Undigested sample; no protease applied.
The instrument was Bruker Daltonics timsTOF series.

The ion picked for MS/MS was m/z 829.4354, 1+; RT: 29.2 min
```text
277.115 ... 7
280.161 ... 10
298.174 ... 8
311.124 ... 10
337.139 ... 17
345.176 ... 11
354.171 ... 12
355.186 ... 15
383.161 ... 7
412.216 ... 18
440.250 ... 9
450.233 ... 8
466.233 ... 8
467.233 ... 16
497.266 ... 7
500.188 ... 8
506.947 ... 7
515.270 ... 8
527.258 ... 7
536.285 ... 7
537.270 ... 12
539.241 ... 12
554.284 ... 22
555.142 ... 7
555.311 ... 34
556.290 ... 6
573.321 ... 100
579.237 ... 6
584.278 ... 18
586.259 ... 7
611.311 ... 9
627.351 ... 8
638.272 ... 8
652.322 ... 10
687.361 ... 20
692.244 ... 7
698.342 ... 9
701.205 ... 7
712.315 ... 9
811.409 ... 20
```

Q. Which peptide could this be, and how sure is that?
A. AANPLSGSL
Match confidence: 99%

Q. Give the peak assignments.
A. 280.161 is int(PLS-H2O), 298.174 is int(PLS), 345.176 is y4-H2O, 354.171 is b4, 412.216 is int(NPLS), 450.233 is b5-NH3, 536.285 is b6-H2O, 537.270 is b6-NH3, 554.284 is b6, 555.311 is y6-H2O, 573.321 is y6, 611.311 is b7, 687.361 is y7, 698.342 is b8

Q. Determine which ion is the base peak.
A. You are looking at y6 at m/z 573.321, which corresponds to the last 6 residues (PLSGSL), charge 1+.

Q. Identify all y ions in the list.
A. y6 and y7.

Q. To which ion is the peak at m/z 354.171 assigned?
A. The peak at m/z 354.171 belongs to b4, i.e. the first 4 residues (AANP), charge 1+.

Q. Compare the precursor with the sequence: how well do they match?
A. The m/z calculates to 829.4414, so the error is -7.2 ppm.